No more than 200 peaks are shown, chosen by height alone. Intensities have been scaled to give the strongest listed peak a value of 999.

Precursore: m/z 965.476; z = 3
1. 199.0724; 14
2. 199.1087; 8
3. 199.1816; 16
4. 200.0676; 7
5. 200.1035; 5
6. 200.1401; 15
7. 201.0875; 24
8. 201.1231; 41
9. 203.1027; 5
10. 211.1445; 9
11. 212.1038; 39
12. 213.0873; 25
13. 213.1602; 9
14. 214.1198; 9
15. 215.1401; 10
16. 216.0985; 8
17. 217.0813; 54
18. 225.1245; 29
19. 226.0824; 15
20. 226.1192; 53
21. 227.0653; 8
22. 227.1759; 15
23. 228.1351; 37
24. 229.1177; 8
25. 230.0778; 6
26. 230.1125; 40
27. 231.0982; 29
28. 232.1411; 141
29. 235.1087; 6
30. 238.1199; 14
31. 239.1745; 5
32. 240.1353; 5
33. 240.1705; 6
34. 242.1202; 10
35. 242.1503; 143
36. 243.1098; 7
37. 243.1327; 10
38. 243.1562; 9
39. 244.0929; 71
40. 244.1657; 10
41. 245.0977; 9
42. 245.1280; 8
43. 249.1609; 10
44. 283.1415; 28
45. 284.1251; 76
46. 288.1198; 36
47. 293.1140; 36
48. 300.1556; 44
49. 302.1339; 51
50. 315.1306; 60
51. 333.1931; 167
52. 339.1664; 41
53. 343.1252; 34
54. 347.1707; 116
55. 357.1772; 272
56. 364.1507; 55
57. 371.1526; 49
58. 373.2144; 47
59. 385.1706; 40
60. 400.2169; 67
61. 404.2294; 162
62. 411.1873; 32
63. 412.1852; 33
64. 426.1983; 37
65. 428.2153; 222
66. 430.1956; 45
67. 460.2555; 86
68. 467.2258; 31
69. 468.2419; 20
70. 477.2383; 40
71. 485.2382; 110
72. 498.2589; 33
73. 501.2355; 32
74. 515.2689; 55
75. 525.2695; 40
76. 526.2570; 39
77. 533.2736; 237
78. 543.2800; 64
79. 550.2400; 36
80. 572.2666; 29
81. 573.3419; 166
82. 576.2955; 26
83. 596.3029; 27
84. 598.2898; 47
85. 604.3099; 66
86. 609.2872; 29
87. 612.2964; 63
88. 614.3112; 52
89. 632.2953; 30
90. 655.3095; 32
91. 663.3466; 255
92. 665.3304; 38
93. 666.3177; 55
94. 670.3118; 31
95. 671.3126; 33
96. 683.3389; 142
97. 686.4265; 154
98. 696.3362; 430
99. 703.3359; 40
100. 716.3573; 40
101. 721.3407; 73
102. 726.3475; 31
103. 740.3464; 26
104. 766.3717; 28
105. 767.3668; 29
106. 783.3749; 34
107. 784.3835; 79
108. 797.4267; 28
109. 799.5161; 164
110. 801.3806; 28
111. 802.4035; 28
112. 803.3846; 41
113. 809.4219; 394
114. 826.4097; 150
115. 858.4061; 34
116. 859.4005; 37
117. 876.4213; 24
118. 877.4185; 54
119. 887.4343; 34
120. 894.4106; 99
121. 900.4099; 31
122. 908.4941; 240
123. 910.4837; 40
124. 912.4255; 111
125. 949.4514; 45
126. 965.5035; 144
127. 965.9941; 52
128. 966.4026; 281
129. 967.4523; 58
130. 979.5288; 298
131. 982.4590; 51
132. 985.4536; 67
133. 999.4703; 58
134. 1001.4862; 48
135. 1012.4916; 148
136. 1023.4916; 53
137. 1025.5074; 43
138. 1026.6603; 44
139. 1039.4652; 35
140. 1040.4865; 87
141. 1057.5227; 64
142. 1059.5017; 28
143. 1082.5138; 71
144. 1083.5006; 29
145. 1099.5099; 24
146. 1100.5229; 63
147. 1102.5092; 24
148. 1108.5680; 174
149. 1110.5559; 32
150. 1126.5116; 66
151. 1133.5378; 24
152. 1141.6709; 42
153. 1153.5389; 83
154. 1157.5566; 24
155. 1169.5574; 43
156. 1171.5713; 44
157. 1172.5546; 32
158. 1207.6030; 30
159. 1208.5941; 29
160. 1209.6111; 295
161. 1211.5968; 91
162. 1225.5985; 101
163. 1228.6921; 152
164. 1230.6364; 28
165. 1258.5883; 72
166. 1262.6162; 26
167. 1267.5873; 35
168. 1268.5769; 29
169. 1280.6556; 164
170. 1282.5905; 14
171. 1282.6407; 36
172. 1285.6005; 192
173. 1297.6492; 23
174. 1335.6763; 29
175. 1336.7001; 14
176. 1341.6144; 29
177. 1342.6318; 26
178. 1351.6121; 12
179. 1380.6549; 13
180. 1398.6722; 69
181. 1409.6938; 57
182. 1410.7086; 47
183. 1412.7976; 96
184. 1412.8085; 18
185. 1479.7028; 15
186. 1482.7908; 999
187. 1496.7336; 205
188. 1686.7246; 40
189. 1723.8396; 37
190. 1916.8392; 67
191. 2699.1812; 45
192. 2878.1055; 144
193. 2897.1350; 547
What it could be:
1. LQDAPSATQSTAGGLSEATEAVLYEAWK, probability 99%
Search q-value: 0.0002 | Protein's organism: Sordaria macrospora | Order not shown by the fragments: L1-Q2, Q9-S10, W27-K28
Annotation: [(199.0724, "SE-H2O internal"), (201.0875, "EA internal"), (201.1231, "LS internal"), (203.1027, "TE-CO internal"), (212.1038, "TQ-H2O internal"), (213.0873, "TE-H2O internal"), (213.1602, "VL internal"), (216.0985, "QS internal"), (217.0813, "SE internal"), (225.1245, "b2-NH3+"), (228.1351, "GGL internal"), (230.1125, "TQ internal"), (231.0982, "TE internal"), (242.1503, "b2+"), (243.1562, "b2+ M+1"), (244.0929, "QD internal"), (245.0977, "QD internal M+1"), (284.1251, "DAP internal"), (288.1198, "SEA internal"), (293.1140, "YE internal"), (300.1556, "EAV internal"), (302.1339, "EAT internal"), (315.1306, "QDA internal"), (333.1931, "y2+"), (339.1664, "b3-H2O+"), (357.1772, "b3+"), (364.1507, "YEA internal"), (400.2169, "a4+"), (404.2294, "y3+"), (411.1873, "b4-NH3+"), (412.1852, "QDAP internal"), (428.2153, "b4+"), (477.2383, "LYEA internal"), (485.2382, "PSATQ internal"), (515.2689, "y4-H2O+"), (525.2695, "b5+"), (533.2736, "y4+"), (572.2666, "PSATQS internal"), (596.3029, "y10-H2O++"), (612.2964, "b6+"), (665.3304, "b7-H2O+"), (666.3177, "b7-NH3+"), (683.3389, "b7+"), (696.3362, "y5+"), (740.3464, "y13-NH3++"), (766.3717, "b8-H2O+"), (767.3668, "b8-NH3+"), (784.3835, "b8+"), (809.4219, "y6+"), (908.4941, "y7+"), (979.5288, "y8+"), (982.4590, "b10-NH3+"), (999.4703, "b10+"), (1082.5138, "b11-H2O+"), (1083.5006, "b11-NH3+"), (1100.5229, "b11+"), (1108.5680, "y9+"), (1133.5378, "y22-NH3++"), (1153.5389, "b12-H2O+"), (1171.5713, "b12+"), (1209.6111, "y10+"), (1225.5985, "y24-NH3++"), (1267.5873, "b14-H2O+"), (1280.6556, "y11+"), (1285.6005, "b14+"), (1398.6722, "b15+"), (1409.6938, "y12+"), (1410.7086, "y12+ M+1"), (1479.7028, "y13-NH3+"), (1496.7336, "y13+"), (1723.8396, "y16+")]

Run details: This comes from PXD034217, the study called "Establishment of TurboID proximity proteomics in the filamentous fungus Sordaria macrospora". Sample species: Sordaria macrospora. Sample details: material: mycelium; medium: Sordaria Westergaard's medium with 50 nM biotin and 40 mg/L arginine; time: 4 days growth; treatment: biotin boost 10 µM, 30 min; extract: biotin affinity purification (Strep-Tactin). Digestion protease: trypsin. Mass spectrometer: Q Exactive HF. Processing: isotope clusters collapsed and converted to charge 1; other peaks left as measured.